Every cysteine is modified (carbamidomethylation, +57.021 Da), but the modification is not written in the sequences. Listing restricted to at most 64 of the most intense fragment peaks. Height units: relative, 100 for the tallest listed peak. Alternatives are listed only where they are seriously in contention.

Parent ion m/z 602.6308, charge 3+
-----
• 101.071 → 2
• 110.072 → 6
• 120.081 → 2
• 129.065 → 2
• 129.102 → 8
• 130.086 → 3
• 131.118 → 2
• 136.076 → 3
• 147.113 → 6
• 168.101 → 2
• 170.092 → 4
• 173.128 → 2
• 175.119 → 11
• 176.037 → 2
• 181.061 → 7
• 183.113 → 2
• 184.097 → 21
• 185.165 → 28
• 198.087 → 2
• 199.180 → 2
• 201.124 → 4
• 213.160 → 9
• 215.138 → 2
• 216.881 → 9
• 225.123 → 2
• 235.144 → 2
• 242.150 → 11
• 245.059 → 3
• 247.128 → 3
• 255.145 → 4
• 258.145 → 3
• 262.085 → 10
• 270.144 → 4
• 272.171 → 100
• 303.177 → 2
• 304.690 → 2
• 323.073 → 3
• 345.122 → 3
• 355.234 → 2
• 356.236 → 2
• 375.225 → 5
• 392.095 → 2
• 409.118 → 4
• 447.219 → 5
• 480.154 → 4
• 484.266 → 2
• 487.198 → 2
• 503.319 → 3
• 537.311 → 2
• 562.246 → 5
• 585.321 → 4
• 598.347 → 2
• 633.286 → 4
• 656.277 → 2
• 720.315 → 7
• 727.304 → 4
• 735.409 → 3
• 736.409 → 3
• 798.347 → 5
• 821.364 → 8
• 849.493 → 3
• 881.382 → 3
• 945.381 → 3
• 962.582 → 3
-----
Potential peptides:
* VISSIEQK(+100.02)TSADGNEK [highly likely]
Mass error: +0.8 ppm
Share of listed intensity explained: 23%
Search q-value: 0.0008
From protein: 14-3-3 protein gamma (Ywhag, P61982)
Species: Mus musculus
Order not shown by the fragments: V1-I2, S3-K8, G13-E15
Annotated peaks: 147.113 y1+; 447.219 y4+; 562.246 y5+; 633.286 y6+; 720.315 y7+; 821.364 y8+; 213.160 b2+; 129.102 y1-H2O+; 130.086 y1-NH3+; 258.145 y2-H2O+; 185.165 a2+; 101.071 imm. Q

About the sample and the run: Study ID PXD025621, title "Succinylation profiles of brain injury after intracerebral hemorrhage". The sample was obtained from Mus musculus. Recorded for this sample: strain: C57BL/6; material: brain tissue; treatment: sham (saline injection); time: 3 days after surgery; extract: succinyllysine-enriched peptides. The protein sample was treated with trypsin for digestion. Instrument: Q Exactive HF (fragmentation by HCD).